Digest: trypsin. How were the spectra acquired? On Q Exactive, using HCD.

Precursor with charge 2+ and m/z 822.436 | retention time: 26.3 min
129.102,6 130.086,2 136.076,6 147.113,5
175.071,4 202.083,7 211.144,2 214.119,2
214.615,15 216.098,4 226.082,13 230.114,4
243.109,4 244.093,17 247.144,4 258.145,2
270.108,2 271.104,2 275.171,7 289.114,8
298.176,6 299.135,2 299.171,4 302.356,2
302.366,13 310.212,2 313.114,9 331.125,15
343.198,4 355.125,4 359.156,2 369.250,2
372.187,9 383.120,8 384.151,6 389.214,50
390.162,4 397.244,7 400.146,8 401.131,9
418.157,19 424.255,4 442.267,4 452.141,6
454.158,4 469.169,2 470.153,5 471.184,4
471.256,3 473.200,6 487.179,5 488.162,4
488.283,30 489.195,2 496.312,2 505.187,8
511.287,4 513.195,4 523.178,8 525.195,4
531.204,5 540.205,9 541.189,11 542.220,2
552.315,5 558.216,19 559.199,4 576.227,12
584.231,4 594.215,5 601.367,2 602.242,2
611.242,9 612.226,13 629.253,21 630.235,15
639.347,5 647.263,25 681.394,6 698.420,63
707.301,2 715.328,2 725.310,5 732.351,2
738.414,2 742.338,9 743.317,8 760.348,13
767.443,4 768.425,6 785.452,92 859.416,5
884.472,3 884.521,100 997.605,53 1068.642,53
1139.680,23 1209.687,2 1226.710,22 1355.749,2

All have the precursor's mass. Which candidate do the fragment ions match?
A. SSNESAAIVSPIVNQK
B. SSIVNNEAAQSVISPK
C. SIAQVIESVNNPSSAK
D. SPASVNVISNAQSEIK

A, that is, SSNESAAIVSPIVNQK. Looking at matched b and y ions, we get 21 for A, 2 for B, 1 for C and 2 for D.

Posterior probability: 0.99
What each peak is: 147.113 is y(1), 275.171 is y(2), 389.214 is y(3), 488.283 is y(4), 601.367 is y(5), 698.420 is y(6), 785.452 is y(7), 884.521 is y(8), 997.605 is y(9), 1068.642 is y(10), 1139.680 is y(11), 1226.710 is y(12), 1355.749 is y(13), 175.071 is b(2), 289.114 is b(3), 418.157 is b(4), 505.187 is b(5), 576.227 is b(6), 647.263 is b(7), 760.348 is b(8), 859.416 is b(9), 129.102 is y(1)-H2O, 130.086 is y(1)-NH3, 258.145 is y(2)-NH3, 372.187 is y(3)-NH3, 471.256 is y(4)-NH3, 681.394 is y(6)-NH3, 767.443 is y(7)-H2O, 768.425 is y(7)-NH3, 1209.687 is y(12)-NH3, 271.104 is b(3)-H2O, 400.146 is b(4)-H2O, 401.131 is b(4)-NH3, 487.179 is b(5)-H2O, 488.162 is b(5)-NH3, 558.216 is b(6)-H2O, 559.199 is b(6)-NH3, 629.253 is b(7)-H2O, 630.235 is b(7)-NH3, 742.338 is b(8)-H2O, 743.317 is b(8)-NH3, 390.162 is a(4), 732.351 is a(8), 202.083 is int. SN, 211.144 is int. PI, 214.119 is int. VN, 216.098 is int. NE-CO, 226.082 is int. NE-H2O, 230.114 is int. SAA, 243.109 is int. NQ, 244.093 is int. NE, 298.176 is int. SPI, 310.212 is int. PIV, 313.114 is int. SNE-H2O, 331.125 is int. SNE, 343.198 is int. SAAI, 359.156 is int. ESAA, 397.244 is int. IVSP, 424.255 is int. PIVN, 552.315 is int. PIVNQ